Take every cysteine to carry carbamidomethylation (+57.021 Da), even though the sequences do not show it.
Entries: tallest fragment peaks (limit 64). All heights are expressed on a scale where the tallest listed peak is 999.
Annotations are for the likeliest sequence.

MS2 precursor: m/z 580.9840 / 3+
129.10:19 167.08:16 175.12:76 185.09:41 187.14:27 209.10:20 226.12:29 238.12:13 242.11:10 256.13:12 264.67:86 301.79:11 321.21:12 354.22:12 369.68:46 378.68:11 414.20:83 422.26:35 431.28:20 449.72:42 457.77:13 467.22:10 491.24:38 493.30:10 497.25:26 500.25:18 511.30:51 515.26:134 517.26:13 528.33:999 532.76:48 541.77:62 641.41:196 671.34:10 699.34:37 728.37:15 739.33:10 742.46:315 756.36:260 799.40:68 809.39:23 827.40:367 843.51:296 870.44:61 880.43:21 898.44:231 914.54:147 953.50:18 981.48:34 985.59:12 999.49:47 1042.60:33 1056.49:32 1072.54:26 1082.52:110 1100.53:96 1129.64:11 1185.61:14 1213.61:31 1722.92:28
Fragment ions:
  175.12 y1 +R
  431.28 y3 +QK
  528.33 y4 +P
  264.67 y4²⁺
  641.41 y5 +I
  321.21 y5²⁺
  742.46 y6 +T
  843.51 y7 +T
  422.26 y7²⁺
  914.54 y8 +A
  457.77 y8²⁺
  985.59 y9 +A
  493.30 y9²⁺
  1042.60 y10 +G
  1129.64 y11 +S
  414.20 b3 +REQ
  515.26 b4 +T
  699.34 b6 +PS
  756.36 b7 +G
  378.68 b7²⁺
  827.40 b8 +A
  898.44 b9 +A
  449.72 b9²⁺
  999.49 b10 +T
  500.25 b10²⁺
  1100.53 b11 +T
  1213.61 b12 +I
  511.30 y4-NH3
  497.25 b4-H2O
  739.33 b7-NH3
  369.68 b7-H2O²⁺
  809.39 b8-H2O
  880.43 b9-H2O
  981.48 b10-H2O
  491.24 b10-H2O²⁺
  1082.52 b11-H2O
  541.77 b11-H2O²⁺
  728.37 a7
  799.40 a8
  1072.54 a11
  167.08 internal PS-H2O
  185.09 internal PS
  226.12 internal PQ
  242.11 internal PSG
  354.22 internal PQK
Best candidate: REQTPSGAATTIPQKR [very strong, 99%]
Formula: C72H125N25O25
Backbone bonds with an ion: 12 of 15
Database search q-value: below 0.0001
Protein match: B30.2/SPRY domain-containing protein (SMACR_07055, A0A8S8ZB98)
Residues: 10-25
Organism: Sordaria macrospora
Order not fixed by the main ion series: R1-Q3, Q14-K15

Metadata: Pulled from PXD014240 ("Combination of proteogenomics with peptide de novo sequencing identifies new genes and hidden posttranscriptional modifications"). Sample: Sordaria macrospora. Sample conditions: strain: R19027 (wild type); genotype: wild type; genome: PRJNA391581; material: mycelium; time: 7 days; medium: BMM liquid medium; method: trypsin digestion, pH 8. Protein digestion was performed with trypsin.